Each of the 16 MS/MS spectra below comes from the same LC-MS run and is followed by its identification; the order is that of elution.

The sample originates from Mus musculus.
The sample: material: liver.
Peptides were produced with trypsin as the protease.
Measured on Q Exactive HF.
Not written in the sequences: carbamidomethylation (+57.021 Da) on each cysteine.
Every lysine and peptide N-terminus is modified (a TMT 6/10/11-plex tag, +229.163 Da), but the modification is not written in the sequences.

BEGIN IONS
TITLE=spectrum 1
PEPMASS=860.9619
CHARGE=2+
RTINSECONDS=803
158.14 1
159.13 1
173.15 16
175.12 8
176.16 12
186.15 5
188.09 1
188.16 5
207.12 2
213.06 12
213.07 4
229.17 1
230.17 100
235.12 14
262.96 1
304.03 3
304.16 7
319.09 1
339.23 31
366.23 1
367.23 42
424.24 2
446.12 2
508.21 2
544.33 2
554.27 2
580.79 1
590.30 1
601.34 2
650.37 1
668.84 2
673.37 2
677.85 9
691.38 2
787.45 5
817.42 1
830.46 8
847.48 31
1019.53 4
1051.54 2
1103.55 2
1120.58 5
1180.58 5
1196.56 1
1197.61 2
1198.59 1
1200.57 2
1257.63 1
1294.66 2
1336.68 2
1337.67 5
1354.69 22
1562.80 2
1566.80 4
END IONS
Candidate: HPHTGDGKEER - 99%
Mass error: +2.0 ppm
Share of listed intensity explained: 75%
Peaks accounted for:
- 230.17: whole tag
- 367.23: b1
- 847.48: y5
- 339.23: a1
- 1354.69: y10
- 235.12: internal PH
- 677.85: y10++
- 175.12: y1
- 830.46: y5-NH3
- 304.16: y2
- 1120.58: y8
- 1337.67: y10-NH3
- 1019.53: y7
- 673.37: internal GKEE
- 1336.68: y10-H2O
- 508.21: internal PHTGD
- 424.24: y5++
- 207.12: internal PH-CO
- 1103.55: y8-NH3
- 668.84: y10-H2O++
- 544.33: internal GKE
- 601.34: b3
- 1257.63: y9

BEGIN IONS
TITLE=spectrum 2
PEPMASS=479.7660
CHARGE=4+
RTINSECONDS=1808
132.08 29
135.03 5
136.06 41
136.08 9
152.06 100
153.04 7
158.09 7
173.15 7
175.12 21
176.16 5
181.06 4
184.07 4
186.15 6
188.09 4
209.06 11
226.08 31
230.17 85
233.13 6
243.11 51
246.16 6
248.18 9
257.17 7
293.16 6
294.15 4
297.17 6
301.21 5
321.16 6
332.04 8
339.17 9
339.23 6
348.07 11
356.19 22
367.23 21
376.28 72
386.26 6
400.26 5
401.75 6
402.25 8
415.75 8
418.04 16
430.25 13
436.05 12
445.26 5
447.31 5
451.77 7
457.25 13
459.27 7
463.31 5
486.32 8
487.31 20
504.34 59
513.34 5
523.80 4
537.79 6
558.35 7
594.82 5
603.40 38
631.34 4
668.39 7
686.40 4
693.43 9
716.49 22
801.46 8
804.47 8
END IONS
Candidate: AEVRPYENTNHK - 90%
Mass error: +1.6 ppm
Share of listed intensity explained: 23%
Peaks accounted for:
- 230.17: whole tag
- 376.28: y1
- 430.25: b2
- 136.08: Imm-Y
- 402.25: a2
- 257.17: y2++
- 668.39: b4-NH3
- 537.79: b7++
- 594.82: b8++
- 301.21: b1
- 513.34: y2

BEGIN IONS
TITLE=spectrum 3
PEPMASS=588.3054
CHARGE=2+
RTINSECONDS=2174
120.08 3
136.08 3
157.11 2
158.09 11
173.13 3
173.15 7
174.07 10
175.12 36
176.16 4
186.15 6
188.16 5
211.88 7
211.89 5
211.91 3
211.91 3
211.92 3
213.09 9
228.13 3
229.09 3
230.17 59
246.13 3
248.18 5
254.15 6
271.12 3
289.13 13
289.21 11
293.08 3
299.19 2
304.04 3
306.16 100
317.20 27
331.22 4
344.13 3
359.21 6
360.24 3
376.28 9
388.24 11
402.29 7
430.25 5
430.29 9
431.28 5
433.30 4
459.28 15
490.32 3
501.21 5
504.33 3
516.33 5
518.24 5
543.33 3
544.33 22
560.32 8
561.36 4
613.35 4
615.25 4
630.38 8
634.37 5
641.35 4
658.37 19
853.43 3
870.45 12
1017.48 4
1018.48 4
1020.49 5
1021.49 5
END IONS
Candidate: SINNPDMR - 99%
Mass error: -0.4 ppm
Share of listed intensity explained: 66%
Peaks accounted for:
- 306.16: y2
- 230.17: whole tag
- 175.12: y1
- 317.20: b1
- 544.33: b3
- 658.37: b4
- 289.13: y2-NH3
- 870.45: b6
- 289.21: a1
- 158.09: y1-NH3
- 213.09: internal PD
- 430.29: b2
- 630.38: a4
- 402.29: a2
- 501.21: y4-NH3
- 516.33: a3
- 518.24: y4
- 641.35: b4-NH3
- 615.25: y5-NH3
- 228.13: internal IN
- 229.09: internal NN
- 344.13: internal PDM
- 853.43: b6-NH3
- 157.11: y1-H2O

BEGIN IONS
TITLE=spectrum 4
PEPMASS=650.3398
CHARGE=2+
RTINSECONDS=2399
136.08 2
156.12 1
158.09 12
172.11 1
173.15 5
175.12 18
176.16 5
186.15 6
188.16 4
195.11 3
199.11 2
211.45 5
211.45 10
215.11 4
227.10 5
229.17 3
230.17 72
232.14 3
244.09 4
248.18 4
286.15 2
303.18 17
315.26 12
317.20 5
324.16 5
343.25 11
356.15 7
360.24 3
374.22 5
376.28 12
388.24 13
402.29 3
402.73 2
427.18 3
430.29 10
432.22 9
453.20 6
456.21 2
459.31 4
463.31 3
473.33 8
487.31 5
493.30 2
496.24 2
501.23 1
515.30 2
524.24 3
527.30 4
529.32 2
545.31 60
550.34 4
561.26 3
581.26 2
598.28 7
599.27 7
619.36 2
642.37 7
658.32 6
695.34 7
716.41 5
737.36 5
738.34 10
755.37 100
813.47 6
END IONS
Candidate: LSDPPEEAGR - 99%
Mass error: -1.5 ppm
Share of listed intensity explained: 72%
Peaks accounted for:
- 755.37: y7
- 230.17: whole tag
- 545.31: b3
- 175.12: y1
- 303.18: y3
- 315.26: a1
- 158.09: y1-NH3
- 343.25: b1
- 738.34: y7-NH3
- 430.29: b2
- 432.22: y4
- 356.15: internal PEE
- 642.37: b4
- 453.20: internal PPEE
- 658.32: y6
- 737.36: y7-H2O
- 324.16: internal PPE
- 227.10: internal PE
- 527.30: b3-H2O
- 215.11: y2-NH3
- 561.26: y5
- 524.24: internal PPEEA
- 195.11: internal PP
- 427.18: internal PEEA
- 402.29: a2
- 232.14: y2
- 286.15: y3-NH3
- 581.26: internal PPEEAG
- 199.11: internal PE-CO

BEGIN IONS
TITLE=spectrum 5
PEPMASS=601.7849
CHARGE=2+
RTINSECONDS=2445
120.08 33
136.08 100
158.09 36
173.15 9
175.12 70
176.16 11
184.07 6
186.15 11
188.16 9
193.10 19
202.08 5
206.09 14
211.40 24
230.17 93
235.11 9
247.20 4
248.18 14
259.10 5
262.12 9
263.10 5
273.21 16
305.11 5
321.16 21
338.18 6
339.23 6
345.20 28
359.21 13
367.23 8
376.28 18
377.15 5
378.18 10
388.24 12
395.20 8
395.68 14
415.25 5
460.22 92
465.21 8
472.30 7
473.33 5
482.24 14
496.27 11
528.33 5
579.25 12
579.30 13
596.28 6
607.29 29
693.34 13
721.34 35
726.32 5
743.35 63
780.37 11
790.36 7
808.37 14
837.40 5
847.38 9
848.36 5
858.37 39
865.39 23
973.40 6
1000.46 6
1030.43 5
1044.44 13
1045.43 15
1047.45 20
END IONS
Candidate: DDFNSGYR - 99%
Mass error: -1.2 ppm
Share of listed intensity explained: 74%
Peaks accounted for:
- 136.08: Imm-Y
- 230.17: whole tag
- 460.22: b2
- 175.12: y1
- 743.35: y6
- 858.37: y7
- 158.09: y1-NH3
- 721.34: b4
- 120.08: Imm-F
- 607.29: b3
- 345.20: b1
- 865.39: b6
- 321.16: y2-NH3
- 808.37: b5
- 482.24: y4
- 693.34: a4
- 579.30: a3
- 579.25: y5-NH3
- 780.37: a5
- 378.18: y3-NH3
- 235.11: internal DF-CO
- 262.12: internal FN
- 847.38: b6-H2O
- 465.21: y4-NH3
- 395.20: y3
- 790.36: b5-H2O
- 184.07: internal NS-H2O
- 596.28: y5
- 338.18: y2
- 377.15: internal DFN
- 259.10: internal NSG
- 263.10: internal DF
- 848.36: b6-NH3
- 726.32: y6-NH3
- 202.08: internal NS
- 837.40: a6

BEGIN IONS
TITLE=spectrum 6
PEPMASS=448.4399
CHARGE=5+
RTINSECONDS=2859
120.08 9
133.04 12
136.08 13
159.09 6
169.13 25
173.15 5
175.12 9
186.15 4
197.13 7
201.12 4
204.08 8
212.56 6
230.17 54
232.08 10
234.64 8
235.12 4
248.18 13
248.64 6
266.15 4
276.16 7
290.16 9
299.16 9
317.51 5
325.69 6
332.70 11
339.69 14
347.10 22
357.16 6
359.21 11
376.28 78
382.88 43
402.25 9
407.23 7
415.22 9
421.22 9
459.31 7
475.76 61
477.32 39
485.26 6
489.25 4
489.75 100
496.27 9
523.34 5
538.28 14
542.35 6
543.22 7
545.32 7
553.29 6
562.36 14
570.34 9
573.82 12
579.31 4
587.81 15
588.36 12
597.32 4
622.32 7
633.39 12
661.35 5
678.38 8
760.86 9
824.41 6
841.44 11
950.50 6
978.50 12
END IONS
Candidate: RYEYHPVCADLQTK - 99%
Mass error: -1.7 ppm
Share of listed intensity explained: 58%
Peaks accounted for:
- 489.75: b5++
- 376.28: y1
- 230.17: whole tag
- 477.32: y2
- 169.13: internal PV-CO
- 347.10: internal CAD
- 587.81: b7++
- 538.28: b6++
- 339.69: b3++
- 136.08: Imm-Y
- 978.50: b5
- 133.04: Imm-C(cam)
- 588.36: y3-NH3
- 841.44: b4
- 232.08: internal CA
- 421.22: b4++
- 760.86: b10++
- 204.08: internal CA-CO
- 678.38: b3
- 543.22: internal PVCAD
- 459.31: y2-H2O
- 197.13: internal PV
- 950.50: a5
- 357.16: internal PVC
- 824.41: b4-NH3
- 661.35: b3-NH3
- 235.12: internal HP

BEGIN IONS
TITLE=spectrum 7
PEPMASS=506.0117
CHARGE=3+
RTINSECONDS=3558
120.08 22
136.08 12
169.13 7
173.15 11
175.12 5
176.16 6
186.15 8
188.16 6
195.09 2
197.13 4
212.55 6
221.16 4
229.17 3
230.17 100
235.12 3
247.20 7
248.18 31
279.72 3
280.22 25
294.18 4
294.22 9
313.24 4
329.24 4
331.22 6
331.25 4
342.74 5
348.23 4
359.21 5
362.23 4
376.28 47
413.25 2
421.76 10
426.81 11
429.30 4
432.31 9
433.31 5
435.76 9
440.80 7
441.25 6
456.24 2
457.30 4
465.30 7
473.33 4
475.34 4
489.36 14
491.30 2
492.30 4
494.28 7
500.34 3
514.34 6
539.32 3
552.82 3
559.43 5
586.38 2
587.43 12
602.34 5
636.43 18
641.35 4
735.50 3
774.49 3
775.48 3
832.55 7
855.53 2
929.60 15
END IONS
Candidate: KPPVFLK - 99%
Mass error: -1.6 ppm
Share of listed intensity explained: 51%
Peaks accounted for:
- 230.17: whole tag
- 376.28: y1
- 120.08: Imm-F
- 636.43: y3
- 929.60: y6
- 489.36: y2
- 587.43: b1
- 294.22: b1++
- 832.55: y5
- 440.80: b4++
- 465.30: y6++
- 441.25: internal PPVF
- 514.34: b5++
- 342.74: b2++
- 559.43: a1
- 294.18: internal PPV
- 500.34: precursor-NH3+++
- 735.50: y4

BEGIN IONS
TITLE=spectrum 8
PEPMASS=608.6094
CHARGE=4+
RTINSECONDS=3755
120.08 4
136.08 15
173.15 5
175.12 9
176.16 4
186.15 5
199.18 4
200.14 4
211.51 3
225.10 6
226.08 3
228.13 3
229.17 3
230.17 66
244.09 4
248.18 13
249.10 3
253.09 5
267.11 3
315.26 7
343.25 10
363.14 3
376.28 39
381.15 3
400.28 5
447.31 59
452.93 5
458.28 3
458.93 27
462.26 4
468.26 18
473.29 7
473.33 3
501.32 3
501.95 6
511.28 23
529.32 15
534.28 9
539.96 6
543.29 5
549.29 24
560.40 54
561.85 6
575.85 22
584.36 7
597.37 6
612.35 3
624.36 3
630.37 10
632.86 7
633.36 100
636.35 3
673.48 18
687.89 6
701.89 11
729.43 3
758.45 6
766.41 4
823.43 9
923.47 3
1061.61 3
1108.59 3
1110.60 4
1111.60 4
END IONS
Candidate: LGETYKDHENIIIAK - 99%
Mass error: -0.2 ppm
Share of listed intensity explained: 77%
Peaks accounted for:
- 633.36: b7++
- 230.17: whole tag
- 447.31: y2
- 560.40: y3
- 376.28: y1
- 549.29: b10+++
- 511.28: b9+++
- 575.85: b6++
- 468.26: b8+++
- 673.48: y4
- 529.32: b3
- 136.08: Imm-Y
- 701.89: b8++
- 630.37: b4
- 343.25: b1
- 823.43: b10++
- 473.29: internal KD
- 315.26: a1
- 632.86: y9-NH3++
- 225.10: internal DH-CO
- 400.28: b2
- 253.09: internal DH
- 766.41: b9++
- 244.09: internal EN
- 200.14: internal NI-CO
- 612.35: b4-H2O
- 636.35: internal YKD
- 267.11: internal HE
- 363.14: internal HEN-H2O
- 381.15: internal HEN
- 501.32: a3
- 624.36: b7-H2O++
- 226.08: internal EN-H2O
- 249.10: internal HE-H2O
- 228.13: internal NI

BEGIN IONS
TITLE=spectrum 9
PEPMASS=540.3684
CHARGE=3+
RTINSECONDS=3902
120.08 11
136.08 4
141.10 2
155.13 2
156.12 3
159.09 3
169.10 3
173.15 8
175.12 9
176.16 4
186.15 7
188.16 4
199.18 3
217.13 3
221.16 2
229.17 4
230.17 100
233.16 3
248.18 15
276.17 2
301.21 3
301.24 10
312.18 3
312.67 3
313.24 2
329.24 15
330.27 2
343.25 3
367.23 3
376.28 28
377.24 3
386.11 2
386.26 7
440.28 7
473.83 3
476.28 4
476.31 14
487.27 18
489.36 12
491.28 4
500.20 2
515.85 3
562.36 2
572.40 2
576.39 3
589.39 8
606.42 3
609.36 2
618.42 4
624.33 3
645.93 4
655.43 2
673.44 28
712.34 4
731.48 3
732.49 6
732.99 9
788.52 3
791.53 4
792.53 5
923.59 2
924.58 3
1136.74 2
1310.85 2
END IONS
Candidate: VFIKPSIK - 99%
Mass error: +2.7 ppm
Share of listed intensity explained: 55%
Peaks accounted for:
- 230.17: whole tag
- 376.28: y1
- 673.44: y4
- 329.24: b1
- 476.31: b2
- 489.36: y2
- 120.08: Imm-F
- 301.24: a1
- 589.39: b3
- 645.93: y7++
- 618.42: internal FIK
- 473.83: b4++
- 576.39: y3
- 515.85: y5++
- 572.40: y6++
- 655.43: y4-H2O

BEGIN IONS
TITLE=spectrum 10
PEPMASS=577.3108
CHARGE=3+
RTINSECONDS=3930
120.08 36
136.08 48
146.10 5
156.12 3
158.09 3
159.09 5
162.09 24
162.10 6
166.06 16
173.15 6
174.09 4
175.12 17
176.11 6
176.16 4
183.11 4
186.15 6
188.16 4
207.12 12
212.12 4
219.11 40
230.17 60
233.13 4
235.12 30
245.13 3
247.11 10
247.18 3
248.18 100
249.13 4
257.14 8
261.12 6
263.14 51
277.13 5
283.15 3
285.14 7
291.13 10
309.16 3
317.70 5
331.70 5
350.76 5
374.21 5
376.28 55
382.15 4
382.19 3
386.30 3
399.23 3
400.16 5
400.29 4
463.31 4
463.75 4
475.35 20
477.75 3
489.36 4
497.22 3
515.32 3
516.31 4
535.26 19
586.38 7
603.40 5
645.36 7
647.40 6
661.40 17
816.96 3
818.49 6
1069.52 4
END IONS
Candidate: RFEYEDPYLIR - 90%
Mass error: +3.9 ppm
Share of listed intensity explained: 29%
Peaks accounted for:
- 230.17: whole tag
- 136.08: Imm-Y
- 120.08: Imm-F
- 535.26: b6++
- 175.12: y1
- 661.40: y5
- 645.36: b3-NH3
- 374.21: internal PYL
- 331.70: b3++
- 516.31: b2-NH3
- 1069.52: b6
- 477.75: b5++
- 158.09: y1-NH3

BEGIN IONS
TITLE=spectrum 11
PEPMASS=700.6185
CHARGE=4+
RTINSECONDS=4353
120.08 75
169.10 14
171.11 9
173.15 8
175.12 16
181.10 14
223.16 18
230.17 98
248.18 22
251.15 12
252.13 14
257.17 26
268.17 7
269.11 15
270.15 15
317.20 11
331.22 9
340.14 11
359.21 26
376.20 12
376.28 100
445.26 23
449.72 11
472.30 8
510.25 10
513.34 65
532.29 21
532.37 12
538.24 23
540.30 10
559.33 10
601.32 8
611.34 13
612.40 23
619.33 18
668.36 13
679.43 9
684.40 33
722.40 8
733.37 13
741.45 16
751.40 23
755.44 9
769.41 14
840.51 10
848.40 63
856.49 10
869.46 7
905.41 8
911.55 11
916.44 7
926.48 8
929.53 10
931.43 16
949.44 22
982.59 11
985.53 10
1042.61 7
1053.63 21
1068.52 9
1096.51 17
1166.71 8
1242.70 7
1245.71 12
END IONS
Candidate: SQSSNDTFPTAMHIAAAVEVHK - 99%
Mass error: +0.8 ppm
Share of listed intensity explained: 67%
Peaks accounted for:
- 376.28: y1
- 230.17: whole tag
- 120.08: Imm-F
- 513.34: y2
- 848.40: b6
- 257.17: y2++
- 445.26: b2
- 612.40: y3
- 538.24: internal PTAMH
- 949.44: b7
- 532.29: b3
- 1053.63: y8
- 619.33: b4
- 223.16: internal HI-CO
- 1096.51: b8
- 931.43: b7-H2O
- 741.45: y4
- 269.11: internal MH
- 270.15: internal PTA
- 252.13: internal PTA-H2O
- 733.37: b5
- 251.15: internal HI
- 982.59: y7
- 317.20: b1
- 911.55: y6
- 340.14: internal AMH
- 840.51: y5
- 171.11: internal AV
- 1068.52: a8
- 601.32: b4-H2O
- 1166.71: y9

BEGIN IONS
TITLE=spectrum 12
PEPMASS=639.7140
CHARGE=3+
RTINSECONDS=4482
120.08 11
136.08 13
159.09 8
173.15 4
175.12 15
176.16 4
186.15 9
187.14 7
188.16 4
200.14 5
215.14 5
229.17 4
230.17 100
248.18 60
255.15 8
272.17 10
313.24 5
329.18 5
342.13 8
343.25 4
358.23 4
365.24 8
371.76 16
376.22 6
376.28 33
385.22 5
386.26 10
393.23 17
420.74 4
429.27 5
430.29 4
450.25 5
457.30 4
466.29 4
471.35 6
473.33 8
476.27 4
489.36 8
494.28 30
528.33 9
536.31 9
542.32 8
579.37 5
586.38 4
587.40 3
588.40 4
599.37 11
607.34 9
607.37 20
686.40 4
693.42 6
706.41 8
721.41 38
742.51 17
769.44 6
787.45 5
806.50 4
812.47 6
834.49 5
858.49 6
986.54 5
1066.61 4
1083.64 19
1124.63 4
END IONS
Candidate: YTINIPEDLKPR - 99%
Mass error: +3.4 ppm
Share of listed intensity explained: 55%
Peaks accounted for:
- 230.17: whole tag
- 721.41: b4
- 494.28: b2
- 607.37: b3
- 1083.64: y7
- 393.23: b1
- 742.51: y4
- 371.76: y4++
- 175.12: y1
- 136.08: Imm-Y
- 272.17: y2
- 255.15: y2-NH3
- 342.13: internal PED
- 365.24: a1
- 542.32: y7++
- 812.47: internal PEDLK
- 693.42: a4
- 834.49: b5
- 429.27: y5++
- 329.18: internal TIN
- 579.37: a3
- 476.27: b2-H2O
- 1066.61: y7-NH3
- 586.38: internal DLK
- 806.50: a5
- 466.29: a2

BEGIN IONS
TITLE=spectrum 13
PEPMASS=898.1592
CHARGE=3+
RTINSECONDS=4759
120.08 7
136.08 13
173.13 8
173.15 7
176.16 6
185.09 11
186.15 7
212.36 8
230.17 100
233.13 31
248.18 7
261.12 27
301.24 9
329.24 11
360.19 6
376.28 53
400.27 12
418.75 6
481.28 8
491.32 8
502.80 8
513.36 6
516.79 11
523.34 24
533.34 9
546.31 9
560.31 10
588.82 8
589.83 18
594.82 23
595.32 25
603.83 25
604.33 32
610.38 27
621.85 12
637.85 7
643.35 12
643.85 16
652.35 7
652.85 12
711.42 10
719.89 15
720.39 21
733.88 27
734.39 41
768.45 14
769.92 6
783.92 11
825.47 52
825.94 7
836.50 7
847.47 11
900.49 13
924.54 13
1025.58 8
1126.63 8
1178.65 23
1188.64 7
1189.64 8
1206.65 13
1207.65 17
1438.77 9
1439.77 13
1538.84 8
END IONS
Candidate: FRPSFPASSPYVTTVGGTSFK with an M+1 precursor - 90%
Share of listed intensity explained: 74%
Peaks accounted for:
- 230.17: whole tag
- 376.28: y1
- 825.47: y6
- 734.39: b11++ isotope
- 604.33: b9++ isotope
- 233.13: internal PY-CO
- 261.12: internal PY
- 733.88: b11++
- 610.38: y3
- 595.32: b9-H2O++ isotope
- 603.83: b9++
- 523.34: y2
- 1178.65: a9
- 594.82: b9-H2O++
- 1207.65: b9 isotope
- 643.85: b10-H2O++ isotope
- 768.45: y5
- 136.08: Imm-Y
- 924.54: y7
- 1206.65: b9
- 643.35: b10-H2O++
- 652.85: b10++ isotope
- 185.09: internal PS
- 847.47: b5-NH3
- 516.79: b7++
- 711.42: y4
- 560.31: b8++
- 533.34: b2
- 1126.63: y9
- 481.28: b6++
- 1189.64: b9-H2O isotope
- 1025.58: y8
- 652.35: b10++
- 120.08: Imm-F
- 1188.64: b9-H2O
- 360.19: internal PYV

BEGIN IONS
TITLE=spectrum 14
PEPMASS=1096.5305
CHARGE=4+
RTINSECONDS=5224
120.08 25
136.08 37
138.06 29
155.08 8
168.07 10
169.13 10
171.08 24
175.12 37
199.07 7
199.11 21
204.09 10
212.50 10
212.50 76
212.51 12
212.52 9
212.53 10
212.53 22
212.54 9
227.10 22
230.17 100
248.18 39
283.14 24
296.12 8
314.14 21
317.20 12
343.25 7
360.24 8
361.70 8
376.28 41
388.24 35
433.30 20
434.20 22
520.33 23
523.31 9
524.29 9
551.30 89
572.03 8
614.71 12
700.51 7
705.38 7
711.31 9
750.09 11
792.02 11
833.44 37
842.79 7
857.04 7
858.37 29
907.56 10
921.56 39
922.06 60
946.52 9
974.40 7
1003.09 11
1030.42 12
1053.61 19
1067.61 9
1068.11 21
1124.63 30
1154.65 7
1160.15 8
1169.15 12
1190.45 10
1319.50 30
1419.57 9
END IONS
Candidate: IKPTRPLGLFMEYENSPESTSEVECGDFYNSGDR - 90%
Mass error: +1.2 ppm
Share of listed intensity explained: 42%
Peaks accounted for:
- 230.17: whole tag
- 922.06: b12++ isotope
- 921.56: b12++
- 175.12: y1
- 136.08: Imm-Y
- 1124.63: b15++
- 1319.50: y11
- 858.37: y7
- 120.08: Imm-F
- 434.20: y4
- 314.14: internal SPE
- 1068.11: b14++ isotope
- 1030.42: y9
- 614.71: b12+++
- 1003.09: b13++
- 750.09: b15+++
- 1190.45: y10
- 711.31: y6
- 1067.61: b14++
- 296.12: internal SPE-H2O
- 343.25: b1
- 857.04: b11++
- 700.51: b2

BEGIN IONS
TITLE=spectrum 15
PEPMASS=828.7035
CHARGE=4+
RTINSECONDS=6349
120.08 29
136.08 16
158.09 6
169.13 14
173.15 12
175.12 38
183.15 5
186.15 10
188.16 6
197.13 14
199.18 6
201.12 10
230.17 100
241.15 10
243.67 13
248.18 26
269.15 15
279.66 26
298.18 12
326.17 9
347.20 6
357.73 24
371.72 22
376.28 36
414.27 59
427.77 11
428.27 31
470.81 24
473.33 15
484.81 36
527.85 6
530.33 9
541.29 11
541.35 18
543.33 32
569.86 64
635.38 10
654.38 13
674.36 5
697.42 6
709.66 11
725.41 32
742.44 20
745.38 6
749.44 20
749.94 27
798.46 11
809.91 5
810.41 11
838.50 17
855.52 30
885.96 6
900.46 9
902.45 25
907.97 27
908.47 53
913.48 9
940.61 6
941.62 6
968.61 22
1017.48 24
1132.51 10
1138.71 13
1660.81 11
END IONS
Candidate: GRDLAILLGMLDPVEKDDNNMPVTAR - 99%
Mass error: +2.0 ppm
Share of listed intensity explained: 69%
Peaks accounted for:
- 230.17: whole tag
- 569.86: b9++
- 908.47: y14++ isotope
- 175.12: y1
- 484.81: b7++
- 543.33: y5
- 725.41: b5-NH3
- 428.27: b6++
- 855.52: b6
- 749.94: b12++ isotope
- 907.97: y14++
- 279.66: b3++
- 902.45: y8
- 1017.48: y9
- 968.61: b7
- 371.72: b5++
- 749.44: b12++
- 742.44: b5
- 541.35: b8++
- 838.50: b6-NH3
- 197.13: internal PV
- 169.13: internal PV-CO
- 654.38: b4-NH3
- 1138.71: b9
- 298.18: internal PVT
- 798.46: internal PVEKD
- 541.29: b3-NH3
- 635.38: b10++
- 1132.51: y10
- 201.12: internal VT
- 326.17: internal LDP
- 913.48: internal PVEKDD
- 347.20: y3
- 745.38: y11++
- 158.09: y1-NH3
- 941.62: a7 isotope
- 940.61: a7
- 809.91: y12++
- 674.36: y6

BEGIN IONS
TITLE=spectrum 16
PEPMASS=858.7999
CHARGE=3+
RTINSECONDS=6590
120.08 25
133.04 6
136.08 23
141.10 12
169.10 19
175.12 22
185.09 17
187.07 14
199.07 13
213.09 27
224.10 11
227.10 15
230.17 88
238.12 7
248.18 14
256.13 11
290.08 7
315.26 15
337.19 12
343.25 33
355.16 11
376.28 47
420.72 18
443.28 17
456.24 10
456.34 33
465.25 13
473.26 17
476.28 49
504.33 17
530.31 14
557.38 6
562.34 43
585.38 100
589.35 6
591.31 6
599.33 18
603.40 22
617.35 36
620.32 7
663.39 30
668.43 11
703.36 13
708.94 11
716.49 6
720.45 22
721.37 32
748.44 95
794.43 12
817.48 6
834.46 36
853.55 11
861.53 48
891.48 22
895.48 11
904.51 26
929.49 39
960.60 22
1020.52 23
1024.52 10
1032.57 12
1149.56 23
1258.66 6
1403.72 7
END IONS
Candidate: IIEYLVPDSGPEQSLLDTSLR - 99%
Mass error: -0.5 ppm
Share of listed intensity explained: 44%
Peaks accounted for:
- 585.38: b3
- 748.44: b4
- 230.17: whole tag
- 476.28: y4
- 861.53: b5
- 456.34: b2
- 343.25: b1
- 904.51: y8
- 136.08: Imm-Y
- 720.45: a4
- 960.60: b6
- 175.12: y1
- 315.26: a1
- 1032.57: y9
- 355.16: internal PEQ
- 1258.66: y11
- 817.48: y7
- 557.38: a3
- 591.31: y5
Probably mixed in: NEFTLGEECELETMTGEK, charge 3, m/z 859.08; its peaks: y1 376.28, b2 473.26, y3 562.34, b3 620.32, y4 663.39, b4 721.37, y5 794.43, b5 834.46, b6 891.48, y6 895.48, b7 1020.52, y7 1024.52, b8 1149.56